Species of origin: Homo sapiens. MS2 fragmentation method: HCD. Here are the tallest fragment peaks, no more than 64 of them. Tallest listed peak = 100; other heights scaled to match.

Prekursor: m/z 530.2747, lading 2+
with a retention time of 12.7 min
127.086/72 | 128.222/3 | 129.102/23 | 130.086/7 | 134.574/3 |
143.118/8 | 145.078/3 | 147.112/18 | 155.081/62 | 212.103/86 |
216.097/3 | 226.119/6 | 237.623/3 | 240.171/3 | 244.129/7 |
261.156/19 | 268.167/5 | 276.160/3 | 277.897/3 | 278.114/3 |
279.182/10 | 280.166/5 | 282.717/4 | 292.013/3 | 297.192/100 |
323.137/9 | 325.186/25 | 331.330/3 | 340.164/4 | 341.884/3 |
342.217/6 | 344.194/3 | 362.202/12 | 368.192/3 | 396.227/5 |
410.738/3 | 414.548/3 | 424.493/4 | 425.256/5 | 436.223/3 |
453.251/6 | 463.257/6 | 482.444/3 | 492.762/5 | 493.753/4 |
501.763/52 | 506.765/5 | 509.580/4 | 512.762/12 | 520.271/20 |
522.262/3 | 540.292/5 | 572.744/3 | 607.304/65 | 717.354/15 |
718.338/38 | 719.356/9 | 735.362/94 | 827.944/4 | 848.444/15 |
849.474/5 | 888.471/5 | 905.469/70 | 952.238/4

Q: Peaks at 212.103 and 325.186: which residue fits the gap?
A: Peak-to-peak difference 113.083; matches leucine or isoleucine (L/I), residue mass 113.084.

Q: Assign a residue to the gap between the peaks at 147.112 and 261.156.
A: The match is asparagine (N): gap 114.044, residue mass 114.043.

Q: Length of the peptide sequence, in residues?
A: Residue count: 11.

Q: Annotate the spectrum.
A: 147.11 -> y1 +K, 261.16 -> y2 +N, 362.20 -> y3 +T, 520.27 -> y5 +GT, 607.30 -> y6 +S, 735.36 -> y7 +Q, 848.44 -> y8 +I, 905.47 -> y9 +G, 501.76 -> y10^2+ +P, 155.08 -> b2 +GP, 212.10 -> b3 +G, 325.19 -> b4 +I, 129.10 -> y1-18, 130.09 -> y1-17, 244.13 -> y2-17, 344.19 -> y3-18, 717.35 -> y7-18, 718.34 -> y7-17, 492.76 -> y10-18^2+, 436.22 -> b5-17, 522.26 -> b6-18, 127.09 -> a2, 297.19 -> a4, 216.10 -> int. QS, 268.17 -> int. PGI

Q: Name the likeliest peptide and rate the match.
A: GPGIQSGTTNK [confident, 99%]

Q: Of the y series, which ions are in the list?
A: y1, y2, y3, y5, y6, y7, y8, y9 and y10.